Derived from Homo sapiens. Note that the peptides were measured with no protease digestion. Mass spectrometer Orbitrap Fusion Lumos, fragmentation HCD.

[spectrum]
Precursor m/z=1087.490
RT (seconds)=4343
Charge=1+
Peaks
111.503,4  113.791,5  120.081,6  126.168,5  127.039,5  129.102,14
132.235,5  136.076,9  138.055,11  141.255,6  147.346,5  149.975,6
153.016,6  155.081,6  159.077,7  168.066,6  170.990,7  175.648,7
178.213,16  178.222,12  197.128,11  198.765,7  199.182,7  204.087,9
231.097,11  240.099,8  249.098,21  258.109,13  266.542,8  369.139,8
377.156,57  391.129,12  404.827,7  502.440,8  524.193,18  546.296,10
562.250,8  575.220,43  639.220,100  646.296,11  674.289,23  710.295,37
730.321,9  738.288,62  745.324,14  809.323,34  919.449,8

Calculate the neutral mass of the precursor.
(m/z − 1.00728) × 1 = 1086.483 Da.

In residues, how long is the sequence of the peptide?
9 residues in total.

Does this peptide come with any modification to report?
Yes, record cyclisation to pyroglutamate on the N-terminus and oxidation on M4.

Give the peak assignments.
249.10 b2 +[Gln->pyro-Glu]-QH, 377.16 b3 +Q, 524.19 b4 +M[Oxidation], 639.22 b5 +D, 738.29 b6 +V, 809.32 b7 +A, 546.30 y5-H2O, 575.22 b5-CH4SO, 674.29 b6-CH4SO, 745.32 b7-CH4SO, 710.30 a6, 391.13 internal-QM[Oxidation]D, 120.08 imm. F

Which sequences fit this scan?
[Gln->pyro-Glu]-QHQM[Oxidation]DVAFL 0.99

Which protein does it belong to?
Pyridoxal-dependent decarboxylase domain-containing protein 1 (PDXDC1, Q6P996), residues 213 to 221; it is shared, with other genes numbering 1.